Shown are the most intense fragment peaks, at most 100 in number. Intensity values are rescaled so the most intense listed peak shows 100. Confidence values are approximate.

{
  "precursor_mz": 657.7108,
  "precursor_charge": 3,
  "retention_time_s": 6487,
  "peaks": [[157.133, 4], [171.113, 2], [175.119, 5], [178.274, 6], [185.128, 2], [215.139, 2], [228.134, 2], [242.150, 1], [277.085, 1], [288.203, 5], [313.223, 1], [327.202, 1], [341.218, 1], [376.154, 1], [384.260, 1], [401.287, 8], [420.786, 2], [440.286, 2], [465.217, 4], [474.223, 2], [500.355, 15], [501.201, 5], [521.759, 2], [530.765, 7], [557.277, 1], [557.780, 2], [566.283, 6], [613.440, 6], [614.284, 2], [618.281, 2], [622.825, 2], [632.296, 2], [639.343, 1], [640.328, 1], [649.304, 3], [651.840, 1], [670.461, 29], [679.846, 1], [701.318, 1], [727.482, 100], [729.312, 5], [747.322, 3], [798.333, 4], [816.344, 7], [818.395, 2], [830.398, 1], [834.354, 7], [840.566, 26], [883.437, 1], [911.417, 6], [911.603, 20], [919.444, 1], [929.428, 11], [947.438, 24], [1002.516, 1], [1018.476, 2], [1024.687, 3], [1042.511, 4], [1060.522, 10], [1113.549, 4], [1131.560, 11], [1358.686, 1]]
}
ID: ELEM(+15.99)LDSLLALGGLVLLR
Reliability: 99%
Formula: C88H155N21O27S | Precursor mass error: -0.8 ppm | Intensity explained: 85% | Bonds covered: 13 of 17 | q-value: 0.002 | Protein match: Isoform 1 of Elongator complex protein 5 (ELP5, Q8TE02-1) | Residues: 14-31 | Protein's organism: Homo sapiens | Order not shown by the fragments: E1-L5
Peak identities: 175.119 [y1 +R]; 288.203 [y2 +L]; 401.287 [y3 +L]; 500.355 [y4 +V]; 613.440 [y5 +L]; 670.461 [y6 +G]; 727.482 [y7 +G]; 840.566 [y8 +L]; 420.786 [y8 2+]; 911.603 [y9 +A]; 1024.687 [y10 +L]; 632.296 [b5]; 747.322 [b6 +D]; 834.354 [b7 +S]; 947.438 [b8 +L]; 1060.522 [b9 +L]; 1131.560 [b10 +A]; 1358.686 [b13 +LGG]; 384.260 [y3-NH3]; 501.201 [b4-H2O]; 614.284 [b5-H2O]; 729.312 [b6-H2O]; 816.344 [b7-H2O]; 883.437 [b8-CH4SO]; 929.428 [b8-H2O]; 1042.511 [b9-H2O]; 1113.549 [b10-H2O]; 215.139 [a2]; 919.444 [a8]; 157.133 [LA-CO internal]; 171.113 [LG internal]; 185.128 [LA internal]; 228.134 [LGG internal]; 242.150 [ALG internal]; 277.085 [EM(+15.99) internal]; 327.202 [GGLV internal]; 341.218 [LGGL internal]; 376.154 [M(+15.99)LD internal]

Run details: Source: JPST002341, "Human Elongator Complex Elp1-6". Taxonomy: Homo sapiens. The study characterises the structure and mechanism of the human Elongator complex, which modifies wobble uridines of tRNAs. Because the full ELP1-6 complex could not be resolved by cryo-EM, recombinant human Elongator purified from insect cells was analysed by UV photo-crosslinking mass spectrometry with sulfo-SDA, with peptides fractionated by size exclusion chromatography. Proteins were digested with trypsin. Instrument: Orbitrap Fusion Lumos.